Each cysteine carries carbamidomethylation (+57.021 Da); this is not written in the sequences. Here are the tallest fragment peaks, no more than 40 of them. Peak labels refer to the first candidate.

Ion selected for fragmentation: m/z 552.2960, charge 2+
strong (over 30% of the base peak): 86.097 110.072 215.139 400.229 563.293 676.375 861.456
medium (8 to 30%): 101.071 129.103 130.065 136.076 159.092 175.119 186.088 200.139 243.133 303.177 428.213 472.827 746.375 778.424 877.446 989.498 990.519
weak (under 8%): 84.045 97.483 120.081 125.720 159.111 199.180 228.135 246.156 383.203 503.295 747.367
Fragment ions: 175.119 -> y1 | 303.177 -> y2 | 400.229 -> y3 | 563.293 -> y4 | 676.375 -> y5 | 861.456 -> y7 | 243.133 -> b2 | 428.213 -> b4 | 383.203 -> y3-NH3 | 215.139 -> a2 | 186.088 -> int. GQ | 84.045 -> immonium E-H2O | 86.097 -> immonium L/I | 101.071 -> immonium Q | 136.076 -> immonium Y
Potential peptides:
1. LEGQLYPQR - 99%
Mass error: +0.3 ppm

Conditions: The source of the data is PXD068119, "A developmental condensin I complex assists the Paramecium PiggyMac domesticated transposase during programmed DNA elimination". The origin of the sample is Paramecium tetraurelia. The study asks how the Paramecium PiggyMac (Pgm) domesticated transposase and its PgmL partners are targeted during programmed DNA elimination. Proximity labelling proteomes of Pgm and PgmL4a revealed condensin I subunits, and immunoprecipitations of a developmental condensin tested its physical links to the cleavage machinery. Protease for the digest: trypsin. Measurements were performed with timsTOF Pro 2 as the instrument.